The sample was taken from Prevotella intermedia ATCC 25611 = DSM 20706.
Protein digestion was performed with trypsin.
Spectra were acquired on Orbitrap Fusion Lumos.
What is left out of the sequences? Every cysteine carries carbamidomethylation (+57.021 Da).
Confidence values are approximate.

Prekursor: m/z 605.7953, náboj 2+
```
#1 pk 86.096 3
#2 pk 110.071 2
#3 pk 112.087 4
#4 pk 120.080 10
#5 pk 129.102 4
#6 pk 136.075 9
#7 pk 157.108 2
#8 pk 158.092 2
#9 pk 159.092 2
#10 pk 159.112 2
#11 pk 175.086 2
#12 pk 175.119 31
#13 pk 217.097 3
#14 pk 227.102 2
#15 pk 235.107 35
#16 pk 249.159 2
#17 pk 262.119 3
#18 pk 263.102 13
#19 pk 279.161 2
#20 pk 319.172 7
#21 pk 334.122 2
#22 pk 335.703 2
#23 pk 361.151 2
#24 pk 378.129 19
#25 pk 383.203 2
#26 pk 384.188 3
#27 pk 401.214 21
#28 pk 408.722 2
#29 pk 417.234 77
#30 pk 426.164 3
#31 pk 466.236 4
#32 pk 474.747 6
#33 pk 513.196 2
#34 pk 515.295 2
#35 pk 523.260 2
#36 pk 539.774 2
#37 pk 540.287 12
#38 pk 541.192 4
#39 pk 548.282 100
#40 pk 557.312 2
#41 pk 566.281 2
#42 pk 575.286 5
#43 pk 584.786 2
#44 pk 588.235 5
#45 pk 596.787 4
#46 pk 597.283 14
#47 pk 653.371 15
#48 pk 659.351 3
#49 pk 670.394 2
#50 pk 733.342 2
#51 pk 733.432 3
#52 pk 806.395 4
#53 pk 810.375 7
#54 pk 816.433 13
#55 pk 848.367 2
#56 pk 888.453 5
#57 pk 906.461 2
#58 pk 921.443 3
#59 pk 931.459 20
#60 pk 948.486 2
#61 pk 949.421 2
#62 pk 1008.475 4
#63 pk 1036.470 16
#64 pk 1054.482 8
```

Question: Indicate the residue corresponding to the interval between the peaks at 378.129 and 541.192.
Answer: The gap is 163.063, which matches tyrosine (Y), residue mass 163.063.

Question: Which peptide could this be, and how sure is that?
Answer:
  DFDYLRPER, probability 99%

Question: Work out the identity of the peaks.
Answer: imm(L/I) 86.096, imm(R-NH3) 112.087, imm(F) 120.080, imm(Y) 136.075, y1-H2O+ 157.108, y1-NH3+ 158.092, y1+ 175.119, internal PE 227.102, a2+ 235.107, b2+ 263.102, y4++ 279.161, y5++ 335.703, b3+ 378.129, y3-H2O+ 383.203, y3-NH3+ 384.188, y3+ 401.214, y6-NH3++ 408.722, y6++ 417.234, internal FDY 426.164, y7-NH3++ 466.236, y7++ 474.747, a4+ 513.196, y8-NH3++ 539.774, y4-NH3+ 540.287, b4+ 541.192, y8++ 548.282, y4+ 557.312, parent-H2O++ 596.787, parent-NH3++ 597.283, y5-NH3+ 653.371, y5+ 670.394, b6+ 810.375, y6-NH3+ 816.433, y7-NH3+ 931.459, y7+ 948.486, a8+ 1008.475, b8+ 1036.470

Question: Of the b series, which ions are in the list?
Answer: b2, b3, b4, b6 and b8.

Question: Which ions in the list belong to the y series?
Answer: y1, y3, y4, y5, y6, y7 and y8.

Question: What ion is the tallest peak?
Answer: The peak at m/z 548.282 is the ion y8++, which here means the last 8 residues (FDYLRPER), charge 2+.